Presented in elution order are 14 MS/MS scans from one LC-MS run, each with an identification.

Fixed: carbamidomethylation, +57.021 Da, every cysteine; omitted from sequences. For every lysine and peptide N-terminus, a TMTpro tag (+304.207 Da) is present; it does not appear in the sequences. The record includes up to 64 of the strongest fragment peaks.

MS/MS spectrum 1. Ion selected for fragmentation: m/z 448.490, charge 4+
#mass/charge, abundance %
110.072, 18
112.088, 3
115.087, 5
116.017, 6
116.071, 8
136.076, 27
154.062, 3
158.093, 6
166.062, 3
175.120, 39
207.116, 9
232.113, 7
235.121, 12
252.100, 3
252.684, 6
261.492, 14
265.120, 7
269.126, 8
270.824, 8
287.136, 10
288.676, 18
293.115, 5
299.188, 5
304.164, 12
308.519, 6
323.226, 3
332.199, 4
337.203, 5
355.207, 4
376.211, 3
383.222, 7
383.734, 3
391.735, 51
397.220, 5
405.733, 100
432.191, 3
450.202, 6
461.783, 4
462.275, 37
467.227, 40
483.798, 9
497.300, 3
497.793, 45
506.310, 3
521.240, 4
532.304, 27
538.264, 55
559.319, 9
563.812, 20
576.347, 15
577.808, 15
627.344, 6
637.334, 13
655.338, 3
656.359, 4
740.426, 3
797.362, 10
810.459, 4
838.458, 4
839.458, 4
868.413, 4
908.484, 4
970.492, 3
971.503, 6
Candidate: RDPHLACVAYER (confidence 99%)
Modifications: only the fixed ones | Bond coverage: 10 of 11 | Observed mass: 1789.931 Da
Peak identities: immonium H 110.072; immonium R-NH3 112.088; immonium Y 136.076; y1-NH3 158.093; y1 175.120; int PH 235.121; int YE-CO 265.120; b4³⁺ 270.824; y2-NH3 287.136; b2²⁺ 288.676; int YE 293.115; y2 304.164; b5³⁺ 308.519; b6³⁺ 332.199; b3²⁺ 337.203; b4-NH3²⁺ 397.220; b4²⁺ 405.733; y3-NH3 450.202; b5²⁺ 462.275; y3 467.227; b6²⁺ 497.793; y4-NH3 521.240; y4 538.264; b2-NH3 559.319; b2 576.347; b7²⁺ 577.808; b8²⁺ 627.344; y5 637.334; y6 797.362; b4 810.459

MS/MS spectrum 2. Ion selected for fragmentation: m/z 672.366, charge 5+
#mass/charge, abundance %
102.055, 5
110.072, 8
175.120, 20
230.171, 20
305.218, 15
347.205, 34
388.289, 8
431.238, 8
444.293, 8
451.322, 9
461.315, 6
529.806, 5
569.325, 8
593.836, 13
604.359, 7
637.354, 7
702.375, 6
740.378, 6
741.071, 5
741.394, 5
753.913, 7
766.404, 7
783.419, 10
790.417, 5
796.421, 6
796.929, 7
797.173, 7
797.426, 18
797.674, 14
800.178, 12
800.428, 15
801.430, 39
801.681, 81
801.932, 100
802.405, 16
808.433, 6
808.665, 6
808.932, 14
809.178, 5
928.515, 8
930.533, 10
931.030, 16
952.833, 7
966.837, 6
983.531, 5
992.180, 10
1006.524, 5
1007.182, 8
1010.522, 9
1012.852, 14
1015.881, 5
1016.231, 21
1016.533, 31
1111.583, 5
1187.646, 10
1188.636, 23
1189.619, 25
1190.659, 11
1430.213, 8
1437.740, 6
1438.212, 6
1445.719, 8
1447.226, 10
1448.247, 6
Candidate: RPQANSVESEQKEEWGKDTAR (confidence 90%)
Modifications: only the fixed ones | Bond coverage: 6 of 20 | Observed mass: 3356.794 Da
Peak identities: immonium E 102.055; y1 175.120; intact tag 305.218; y3 347.205; b1 461.315; y7²⁺ 569.325; b8²⁺ 593.836; b9²⁺ 637.354; b14³⁺ 741.071

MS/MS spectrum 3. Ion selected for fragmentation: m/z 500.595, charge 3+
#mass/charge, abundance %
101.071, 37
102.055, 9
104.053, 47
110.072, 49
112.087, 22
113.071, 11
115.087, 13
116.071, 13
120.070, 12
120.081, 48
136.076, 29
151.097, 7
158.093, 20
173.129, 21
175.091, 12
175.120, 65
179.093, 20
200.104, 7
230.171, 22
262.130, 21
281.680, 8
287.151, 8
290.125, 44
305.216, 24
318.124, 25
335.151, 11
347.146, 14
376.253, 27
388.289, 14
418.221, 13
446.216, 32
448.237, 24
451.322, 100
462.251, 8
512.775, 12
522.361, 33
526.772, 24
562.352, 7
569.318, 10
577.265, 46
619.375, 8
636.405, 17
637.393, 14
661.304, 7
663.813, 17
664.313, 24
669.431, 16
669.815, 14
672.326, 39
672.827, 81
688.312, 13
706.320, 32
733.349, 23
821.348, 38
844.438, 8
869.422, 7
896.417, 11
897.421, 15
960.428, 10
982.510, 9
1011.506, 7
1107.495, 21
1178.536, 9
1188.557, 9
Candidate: AFRDEELCR (confidence 99%)
Modifications: only the fixed ones | Bond coverage: 7 of 8 | Observed mass: 1498.763 Da
Peak identities: immonium E 102.055; immonium R-NH3 112.087; immonium F 120.081; y1-NH3 158.093; y1 175.120; intact tag 305.216; y2-NH3 318.124; y2 335.151; b1 376.253; y3 448.237; b5²⁺ 462.251; b6²⁺ 526.772; y5-H2O 688.312; y5 706.320; y6 821.348; y7-NH3 960.428; y8-NH3 1107.495

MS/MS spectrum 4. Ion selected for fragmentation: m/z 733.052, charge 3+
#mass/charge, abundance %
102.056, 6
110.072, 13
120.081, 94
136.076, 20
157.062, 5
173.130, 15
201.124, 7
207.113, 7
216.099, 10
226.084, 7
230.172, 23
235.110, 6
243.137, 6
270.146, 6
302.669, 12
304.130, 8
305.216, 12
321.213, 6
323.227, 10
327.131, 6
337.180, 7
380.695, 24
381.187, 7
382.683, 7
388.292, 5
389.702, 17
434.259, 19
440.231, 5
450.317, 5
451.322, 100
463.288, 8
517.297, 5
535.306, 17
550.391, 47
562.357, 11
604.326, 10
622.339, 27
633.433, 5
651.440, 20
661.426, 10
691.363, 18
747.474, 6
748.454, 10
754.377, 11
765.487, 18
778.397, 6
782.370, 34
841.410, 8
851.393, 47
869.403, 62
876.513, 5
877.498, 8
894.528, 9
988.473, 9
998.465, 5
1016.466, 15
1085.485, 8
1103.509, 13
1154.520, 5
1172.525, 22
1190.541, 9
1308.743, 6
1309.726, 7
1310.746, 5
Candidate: ETSCSFSSLENTVK (confidence 99%)
Modifications: only the fixed ones | Bond coverage: 13 of 13 | Observed mass: 2196.134 Da
Peak identities: immonium E 102.056; immonium F 120.081; int SL-CO 173.130; int SL 201.124; int SF-CO 207.113; int NT 216.099; int SF 235.110; int LE 243.137; intact tag 305.216; b1 434.259; y1 451.322; b2-H2O 517.297; b2 535.306; y2 550.391; b3-H2O 604.326; b3 622.339; y3-H2O 633.433; y3 651.440; y4-H2O 747.474; y4-NH3 748.454; a4 754.377; y4 765.487; b4 782.370; a5 841.410; b5-H2O 851.393; b5 869.403; y5-H2O 876.513; y5-NH3 877.498; y5 894.528; a6 988.473; b6-H2O 998.465; b6 1016.466; b7-H2O 1085.485; b7 1103.509; b8-H2O 1172.525; b8 1190.541

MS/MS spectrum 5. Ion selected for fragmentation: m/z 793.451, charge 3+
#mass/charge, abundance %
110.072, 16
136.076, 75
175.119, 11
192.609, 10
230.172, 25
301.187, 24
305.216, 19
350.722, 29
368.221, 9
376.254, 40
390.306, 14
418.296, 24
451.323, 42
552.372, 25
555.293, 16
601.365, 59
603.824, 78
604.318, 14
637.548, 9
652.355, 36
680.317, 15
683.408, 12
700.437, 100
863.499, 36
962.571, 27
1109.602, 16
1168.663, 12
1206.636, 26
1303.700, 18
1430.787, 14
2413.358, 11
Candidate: APQVYVLPPPAEEMTK (confidence 99%)
Modifications: only the fixed ones | Bond coverage: 11 of 15 | Observed mass: 2377.331 Da
Peak identities: immonium Y 136.076; intact tag 305.216; b1 376.254; y1 451.323; y2 552.372; y7²⁺ 555.293; b3 601.365; y8²⁺ 603.824; y9²⁺ 652.355; y3 683.408; b4 700.437; b5 863.499; b6 962.571; y7 1109.602; y8 1206.636; y9 1303.700

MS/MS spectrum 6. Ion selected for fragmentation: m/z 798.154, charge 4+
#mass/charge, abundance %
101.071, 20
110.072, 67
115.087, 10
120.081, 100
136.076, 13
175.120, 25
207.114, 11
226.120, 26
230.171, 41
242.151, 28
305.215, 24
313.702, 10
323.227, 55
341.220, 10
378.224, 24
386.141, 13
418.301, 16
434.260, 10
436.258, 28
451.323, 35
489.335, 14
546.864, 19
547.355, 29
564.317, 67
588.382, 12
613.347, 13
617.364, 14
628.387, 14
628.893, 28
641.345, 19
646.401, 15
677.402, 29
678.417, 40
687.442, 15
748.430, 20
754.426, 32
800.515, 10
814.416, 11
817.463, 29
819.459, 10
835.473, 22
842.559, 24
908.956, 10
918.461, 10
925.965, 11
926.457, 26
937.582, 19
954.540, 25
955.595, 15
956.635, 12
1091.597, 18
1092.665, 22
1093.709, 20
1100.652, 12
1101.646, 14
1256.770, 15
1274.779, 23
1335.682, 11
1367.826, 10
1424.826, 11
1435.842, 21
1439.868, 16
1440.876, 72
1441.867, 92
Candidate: MQLASFLEDPQYQDQHSLHTEVIR (confidence 99%)
Modifications: only the fixed ones | Bond coverage: 12 of 23 | Observed mass: 3188.587 Da
Peak identities: immonium Q 101.071; immonium H 110.072; immonium F 120.081; immonium Y 136.076; y1 175.120; intact tag 305.215; y7²⁺ 434.260; b1 436.258; b2 564.317; y5 617.364; b3 677.402; b4 748.430; y6 754.426; b5-H2O 817.463; b5 835.473; y15²⁺ 925.965; y8 954.540; y9 1091.597

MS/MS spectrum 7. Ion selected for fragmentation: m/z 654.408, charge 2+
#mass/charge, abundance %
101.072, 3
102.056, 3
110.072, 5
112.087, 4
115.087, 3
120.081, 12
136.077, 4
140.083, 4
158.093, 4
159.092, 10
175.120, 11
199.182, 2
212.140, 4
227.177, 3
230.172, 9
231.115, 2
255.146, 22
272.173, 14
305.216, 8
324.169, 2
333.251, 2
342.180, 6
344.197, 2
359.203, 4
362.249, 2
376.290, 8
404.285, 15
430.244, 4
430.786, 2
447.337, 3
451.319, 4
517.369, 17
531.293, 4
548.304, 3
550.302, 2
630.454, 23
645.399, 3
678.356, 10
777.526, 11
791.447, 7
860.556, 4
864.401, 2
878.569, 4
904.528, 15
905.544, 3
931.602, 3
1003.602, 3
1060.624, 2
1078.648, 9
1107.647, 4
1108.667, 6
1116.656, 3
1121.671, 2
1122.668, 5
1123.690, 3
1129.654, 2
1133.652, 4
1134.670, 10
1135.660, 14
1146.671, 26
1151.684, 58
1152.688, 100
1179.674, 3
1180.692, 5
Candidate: VLLFTASPR (confidence 99%)
Modifications: only the fixed ones | Bond coverage: 8 of 8 | Observed mass: 1306.801 Da
Peak identities: immonium R-NH3 112.087; immonium F 120.081; y1-NH3 158.093; y1 175.120; y2-NH3 255.146; y2 272.173; intact tag 305.216; y3-NH3 342.180; y3 359.203; a1 376.290; b1 404.285; y4 430.244; b2 517.369; y5 531.293; b3 630.454; parent-H2O²⁺ 645.399; y6 678.356; b4 777.526; y7 791.447; b5-H2O 860.556; b5 878.569; y8 904.528; b6-H2O 931.602

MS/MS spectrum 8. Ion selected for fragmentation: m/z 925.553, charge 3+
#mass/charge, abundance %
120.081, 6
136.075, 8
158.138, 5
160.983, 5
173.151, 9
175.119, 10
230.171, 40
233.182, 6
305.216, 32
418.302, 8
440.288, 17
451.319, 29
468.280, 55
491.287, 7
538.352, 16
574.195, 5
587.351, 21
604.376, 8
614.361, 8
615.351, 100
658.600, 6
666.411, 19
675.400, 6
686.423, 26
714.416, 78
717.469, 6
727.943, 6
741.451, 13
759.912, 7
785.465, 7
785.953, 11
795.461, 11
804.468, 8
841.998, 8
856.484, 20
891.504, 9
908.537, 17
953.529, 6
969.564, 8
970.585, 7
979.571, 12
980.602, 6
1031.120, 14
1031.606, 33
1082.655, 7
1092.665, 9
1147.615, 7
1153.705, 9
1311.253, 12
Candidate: YFVPPNKDLLALEQSK (confidence 99%)
Modifications: only the fixed ones | Bond coverage: 12 of 15 | Observed mass: 2773.637 Da
Peak identities: immonium F 120.081; immonium Y 136.075; intact tag 305.216; a1 440.288; y1 451.319; b1 468.280; y2 538.352; a2 587.351; b2 615.351; y3 666.411; a3 686.423; b3 714.416; b7²⁺ 727.943; b8²⁺ 785.465; y4 795.461; b9²⁺ 841.998; int PPNKD 856.484; y5-NH3 891.504; b5 908.537; y6 979.571; y13²⁺ 1031.120; y7 1092.665

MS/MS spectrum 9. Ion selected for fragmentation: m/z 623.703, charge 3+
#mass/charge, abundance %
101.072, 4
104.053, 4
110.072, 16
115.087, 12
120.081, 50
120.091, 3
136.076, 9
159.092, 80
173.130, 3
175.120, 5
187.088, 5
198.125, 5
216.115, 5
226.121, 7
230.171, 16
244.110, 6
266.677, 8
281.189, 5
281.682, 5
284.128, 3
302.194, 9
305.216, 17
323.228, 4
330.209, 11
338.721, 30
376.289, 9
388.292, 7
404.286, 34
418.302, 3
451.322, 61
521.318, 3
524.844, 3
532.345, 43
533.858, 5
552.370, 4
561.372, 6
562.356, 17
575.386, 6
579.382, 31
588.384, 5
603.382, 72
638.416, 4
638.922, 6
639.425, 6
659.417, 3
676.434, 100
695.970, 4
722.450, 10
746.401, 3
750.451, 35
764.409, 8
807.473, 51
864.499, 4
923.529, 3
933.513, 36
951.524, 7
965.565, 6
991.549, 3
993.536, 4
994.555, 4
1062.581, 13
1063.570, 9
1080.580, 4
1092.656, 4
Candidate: VQAFGWSLPQK (confidence 99%)
Modifications: only the fixed ones | Bond coverage: 9 of 10 | Observed mass: 1868.087 Da
Peak identities: immonium Q 101.072; immonium F 120.081; immonium W 159.092; int PQ-CO 198.125; int GW-CO 216.115; int PQ 226.121; int GW 244.110; y2-NH3²⁺ 281.682; intact tag 305.216; y3-NH3²⁺ 330.209; y3²⁺ 338.721; a1 376.289; b1 404.286; y1 451.322; b2 532.345; y2-H2O 561.372; y2-NH3 562.356; a3 575.386; y2 579.382; b3 603.382; y3 676.434; b4 750.451; b5 807.473; b7-H2O 1062.581; b7 1080.580

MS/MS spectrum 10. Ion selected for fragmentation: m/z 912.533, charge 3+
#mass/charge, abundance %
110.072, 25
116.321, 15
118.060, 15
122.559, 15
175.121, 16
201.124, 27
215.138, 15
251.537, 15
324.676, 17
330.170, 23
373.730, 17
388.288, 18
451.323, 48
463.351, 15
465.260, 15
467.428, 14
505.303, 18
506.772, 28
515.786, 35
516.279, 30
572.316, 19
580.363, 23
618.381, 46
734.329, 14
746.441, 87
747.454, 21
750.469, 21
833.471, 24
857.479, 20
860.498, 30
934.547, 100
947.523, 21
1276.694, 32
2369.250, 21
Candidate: EALQNSTLDITVVLPSGLEK (confidence 90%)
Modifications: only the fixed ones | Bond coverage: 10 of 19 | Observed mass: 2734.577 Da
Peak identities: int TV 201.124; int TL 215.138; int TLD 330.170; y1 451.323; b2 505.303; y2 580.363; b3 618.381; b4 746.441; y4 750.469; b5 860.498; y6 934.547; b6 947.523; b9 1276.694

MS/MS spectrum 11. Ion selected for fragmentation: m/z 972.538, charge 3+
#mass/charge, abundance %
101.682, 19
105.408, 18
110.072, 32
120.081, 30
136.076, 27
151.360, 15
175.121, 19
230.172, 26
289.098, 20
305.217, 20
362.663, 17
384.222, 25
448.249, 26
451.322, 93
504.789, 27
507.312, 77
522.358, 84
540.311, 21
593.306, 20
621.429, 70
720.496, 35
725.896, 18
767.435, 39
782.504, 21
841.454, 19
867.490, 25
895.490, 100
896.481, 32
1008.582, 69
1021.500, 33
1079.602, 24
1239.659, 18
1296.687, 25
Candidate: TTPYQIACGISQGLADNTVVAK (confidence 90%)
Modifications: only the fixed ones | Bond coverage: 11 of 21 | Observed mass: 2914.592 Da
Peak identities: immonium Y 136.076; int ACG 289.098; intact tag 305.217; y1 451.322; b2 507.312; y2 522.358; y3 621.429; y4 720.496; b4 767.435; a5 867.490; b5 895.490; b6 1008.582; b7 1079.602; b8 1239.659; b9 1296.687

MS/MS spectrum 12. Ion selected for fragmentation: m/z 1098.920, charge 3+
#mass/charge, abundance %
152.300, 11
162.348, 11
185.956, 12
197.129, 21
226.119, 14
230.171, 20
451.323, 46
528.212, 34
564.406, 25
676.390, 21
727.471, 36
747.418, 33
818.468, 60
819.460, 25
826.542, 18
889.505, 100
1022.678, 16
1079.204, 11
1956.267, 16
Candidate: ELEAAAPWEDPGALASSSDAPVVYLK (confidence 90%)
Modifications: only the fixed ones | Bond coverage: 9 of 25 | Observed mass: 3293.738 Da
Peak identities: int PV 197.129; int PGA 226.119; y1 451.323; int PWED 528.212; y2 564.406; b3 676.390; y3 727.471; b4 747.418; b5 818.468; y4 826.542; b6 889.505; y6 1022.678

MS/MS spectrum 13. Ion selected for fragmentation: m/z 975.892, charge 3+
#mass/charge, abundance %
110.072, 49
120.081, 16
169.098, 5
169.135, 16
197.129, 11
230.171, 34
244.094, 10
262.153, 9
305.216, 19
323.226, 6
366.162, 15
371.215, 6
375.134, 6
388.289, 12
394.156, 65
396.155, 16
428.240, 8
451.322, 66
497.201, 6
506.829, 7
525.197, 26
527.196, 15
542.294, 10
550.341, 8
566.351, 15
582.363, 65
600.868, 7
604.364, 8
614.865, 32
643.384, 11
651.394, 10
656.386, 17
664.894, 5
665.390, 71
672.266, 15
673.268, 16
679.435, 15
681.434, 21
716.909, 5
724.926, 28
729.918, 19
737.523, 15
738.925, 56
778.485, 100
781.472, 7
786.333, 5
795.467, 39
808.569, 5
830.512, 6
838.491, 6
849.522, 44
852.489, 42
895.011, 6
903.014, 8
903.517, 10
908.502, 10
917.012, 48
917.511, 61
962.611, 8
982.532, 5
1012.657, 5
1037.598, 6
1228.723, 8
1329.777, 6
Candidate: KAGFSETFLNEMIAPVMK (confidence 99%)
Modifications: only the fixed ones | Bond coverage: 15 of 17 | Observed mass: 2924.654 Da
Peak identities: immonium F 120.081; int AP 169.098; int PV-CO 169.135; int PV 197.129; int NE 244.094; intact tag 305.216; int NEM 375.134; y1 451.322; b4²⁺ 506.829; b5²⁺ 550.341; y2 582.363; b6²⁺ 614.865; b7-H2O²⁺ 656.386; b7²⁺ 665.390; y3 681.434; b8-H2O²⁺ 729.918; b1 737.523; b8²⁺ 738.925; y4 778.485; b9²⁺ 795.467; y5 849.522; b10²⁺ 852.489; b11-NH3²⁺ 908.502; b11²⁺ 917.012; b11²⁺+i 917.511; y6 962.611; b12²⁺ 982.532; b4 1012.657; b6 1228.723; b7 1329.777

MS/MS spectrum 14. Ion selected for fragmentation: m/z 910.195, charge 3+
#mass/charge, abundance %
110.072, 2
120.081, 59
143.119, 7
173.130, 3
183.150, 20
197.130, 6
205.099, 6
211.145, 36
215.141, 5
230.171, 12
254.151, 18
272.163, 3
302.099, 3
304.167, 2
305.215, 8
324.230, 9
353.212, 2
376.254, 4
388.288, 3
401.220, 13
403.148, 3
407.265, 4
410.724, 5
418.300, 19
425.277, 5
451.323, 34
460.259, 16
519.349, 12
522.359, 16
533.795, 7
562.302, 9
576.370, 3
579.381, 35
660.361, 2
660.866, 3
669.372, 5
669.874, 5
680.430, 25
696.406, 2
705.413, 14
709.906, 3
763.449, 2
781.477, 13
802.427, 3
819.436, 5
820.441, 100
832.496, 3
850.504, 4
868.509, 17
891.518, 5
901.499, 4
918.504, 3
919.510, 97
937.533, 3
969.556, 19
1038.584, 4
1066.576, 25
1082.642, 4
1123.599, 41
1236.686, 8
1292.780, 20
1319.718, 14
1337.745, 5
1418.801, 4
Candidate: LTGEDVFGITVPLITSTTGAK (confidence 99%)
Modifications: only the fixed ones | Bond coverage: 19 of 20 | Observed mass: 2727.563 Da
Peak identities: immonium F 120.081; int PL-CO 183.150; int VP 197.130; int FG 205.099; int PL 211.145; int IT 215.141; int GIT-H2O 254.151; int GIT 272.163; int GED 302.099; int VFG 304.167; intact tag 305.215; int PLI 324.230; int TGED 403.148; b1 418.300; int PLIT 425.277; y1 451.323; b2 519.349; y2 522.359; b3 576.370; y3 579.381; y4 680.430; b4 705.413; y5 781.477; b5-H2O 802.427; b5 820.441; y6-H2O 850.504; y6 868.509; a6 891.518; b6-H2O 901.499; b6 919.510; y7 969.556; a7 1038.584; b7 1066.576; y8 1082.642; b8 1123.599; b9 1236.686; y10 1292.780; b10-H2O 1319.718; b10 1337.745; b11-H2O 1418.801

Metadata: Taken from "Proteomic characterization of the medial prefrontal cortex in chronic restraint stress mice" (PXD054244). The sample was taken from Mus musculus. The protease here was trypsin. Which instrument? Orbitrap Fusion Lumos.